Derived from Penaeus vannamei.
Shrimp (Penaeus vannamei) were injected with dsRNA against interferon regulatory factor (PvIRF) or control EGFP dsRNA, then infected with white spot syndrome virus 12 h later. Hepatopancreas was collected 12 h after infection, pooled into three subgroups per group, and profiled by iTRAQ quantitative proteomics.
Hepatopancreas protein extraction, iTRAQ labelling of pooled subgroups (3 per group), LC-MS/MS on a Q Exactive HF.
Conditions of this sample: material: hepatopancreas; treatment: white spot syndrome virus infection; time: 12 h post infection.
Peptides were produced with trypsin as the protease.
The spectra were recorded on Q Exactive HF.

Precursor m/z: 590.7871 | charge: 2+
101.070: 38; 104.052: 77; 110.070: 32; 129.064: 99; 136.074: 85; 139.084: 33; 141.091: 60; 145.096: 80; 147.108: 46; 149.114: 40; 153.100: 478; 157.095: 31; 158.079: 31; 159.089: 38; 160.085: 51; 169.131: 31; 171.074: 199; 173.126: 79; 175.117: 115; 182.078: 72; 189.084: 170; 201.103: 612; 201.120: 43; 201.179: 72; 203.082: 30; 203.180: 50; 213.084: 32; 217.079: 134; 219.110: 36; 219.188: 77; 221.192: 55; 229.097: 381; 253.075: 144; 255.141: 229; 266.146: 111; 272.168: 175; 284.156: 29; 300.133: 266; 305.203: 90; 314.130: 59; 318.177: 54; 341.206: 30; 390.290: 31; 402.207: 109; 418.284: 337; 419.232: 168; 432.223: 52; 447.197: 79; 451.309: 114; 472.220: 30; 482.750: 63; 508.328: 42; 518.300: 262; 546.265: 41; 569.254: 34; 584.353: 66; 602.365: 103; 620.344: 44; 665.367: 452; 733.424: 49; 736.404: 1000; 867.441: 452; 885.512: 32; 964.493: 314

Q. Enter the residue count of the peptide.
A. 10 residues.

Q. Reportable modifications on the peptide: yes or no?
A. No modification to report.

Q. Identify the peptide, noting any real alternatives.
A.
* TDPMAFVFPR, very likely

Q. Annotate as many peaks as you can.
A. 736.404 is y6; 201.103 is internal-PM-CO; 867.441 is y7; 665.367 is y5; 229.097 is internal-PM; 964.493 is y8; 300.133 is internal-PMA; 518.300 is y4; 255.141 is y2-NH3; 272.168 is y2; 189.084 is a2; 419.232 is y3; 217.079 is b2; 175.117 is y1; 402.207 is y3-NH3; 447.197 is internal-PMAF; 104.052 is immonium M; 482.750 is y8++; 314.130 is b3; 318.177 is internal-AFV; 546.265 is internal-PMAFV; 219.110 is internal-AF; 213.084 is internal-DP; 203.082 is internal-MA

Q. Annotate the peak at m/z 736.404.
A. Peak m/z 736.404 -> y6: the last 6 residues (AFVFPR), charge 1+.

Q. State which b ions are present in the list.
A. b2 and b3.

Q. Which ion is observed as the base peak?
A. Ion y6 is the peak at m/z 736.404: the last 6 residues (AFVFPR), charge 1+.